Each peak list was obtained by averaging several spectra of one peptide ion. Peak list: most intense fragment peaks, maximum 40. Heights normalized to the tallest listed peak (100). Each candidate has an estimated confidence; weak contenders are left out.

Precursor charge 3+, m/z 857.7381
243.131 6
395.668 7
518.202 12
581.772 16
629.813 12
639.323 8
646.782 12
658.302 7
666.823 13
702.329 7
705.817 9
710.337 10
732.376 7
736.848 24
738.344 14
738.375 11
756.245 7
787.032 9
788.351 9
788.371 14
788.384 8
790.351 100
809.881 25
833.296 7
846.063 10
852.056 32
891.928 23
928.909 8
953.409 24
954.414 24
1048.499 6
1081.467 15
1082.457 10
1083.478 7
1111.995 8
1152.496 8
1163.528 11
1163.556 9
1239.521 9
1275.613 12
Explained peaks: 790.351 (y7), 395.668 (y7++), 953.409 (y8), 1081.467 (y9), 1152.496 (y10), 1239.521 (y11), 1048.499 (b9), 581.772 (b10++), 1275.613 (b11), 666.823 (b12++), 710.337 (b13++), 809.881 (b15++), 1111.995 (b20++), 738.375 (b7-H2O), 629.813 (b11-NH3++), 658.302 (b12-NH3++), 736.848 (b14-H2O++), 852.056 (precursor-NH3+++), 954.414 (y8 13C), 1082.457 (y9 13C), 1083.478 (y9 13C2)
Leading candidate: LGSTLHFEYNLGSAQYPDQTSDK, probable, 90%
Theoretical neutral mass: 2570.1925 Da | Share of listed intensity explained: 66% | Order not fixed by the main ion series: L1-Y9, P17-T20, S21-K23

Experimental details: In terms of species, the sample is from Zea mays. MS/MS fragmentation: CID.